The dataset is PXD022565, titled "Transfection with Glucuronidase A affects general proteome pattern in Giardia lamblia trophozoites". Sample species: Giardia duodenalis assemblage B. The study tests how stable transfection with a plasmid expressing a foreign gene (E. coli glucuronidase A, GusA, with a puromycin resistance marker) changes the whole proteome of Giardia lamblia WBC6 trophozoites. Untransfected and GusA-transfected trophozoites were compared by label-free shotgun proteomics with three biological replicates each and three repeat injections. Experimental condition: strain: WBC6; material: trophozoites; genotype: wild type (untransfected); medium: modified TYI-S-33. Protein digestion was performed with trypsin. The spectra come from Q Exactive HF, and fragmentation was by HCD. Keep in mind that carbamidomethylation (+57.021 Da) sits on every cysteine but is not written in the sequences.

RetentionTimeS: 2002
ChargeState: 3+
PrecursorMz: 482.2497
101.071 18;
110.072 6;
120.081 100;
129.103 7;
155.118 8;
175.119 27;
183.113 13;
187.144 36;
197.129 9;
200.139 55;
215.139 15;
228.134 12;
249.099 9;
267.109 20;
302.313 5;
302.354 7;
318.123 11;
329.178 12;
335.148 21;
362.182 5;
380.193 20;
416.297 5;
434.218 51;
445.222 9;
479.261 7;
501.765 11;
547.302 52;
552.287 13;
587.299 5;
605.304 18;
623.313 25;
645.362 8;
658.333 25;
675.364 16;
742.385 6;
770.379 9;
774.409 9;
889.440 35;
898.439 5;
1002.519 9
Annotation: Q immonium 101.071; H immonium 110.072; F immonium 120.081; y1 175.119; b2-H2O 249.099; b2 267.109; y2-NH3 318.123; y2 335.148; b3-H2O 362.182; b3 380.193; y3 434.218; b4 479.261; y4 547.302; b6-H2O 605.304; b6 623.313; y5-NH3 658.333; y5 675.364; a7 742.385; b7 770.379; b8 898.439
Candidates:
1. EHIVSGFQIVCR (confidence 99%)
Elemental formula: C63H101N19O18S
Precursor mass error: -1.4 ppm
Backbone bonds with an ion: 9 of 11
Organism: Giardia duodenalis
Measured neutral mass: 1443.727 Da
Likely co-fragmented peptide: NLLTLDENDIKR (3+), giving b2 228.134; y3 416.297; y6 774.409; y7 889.440; y8 1002.519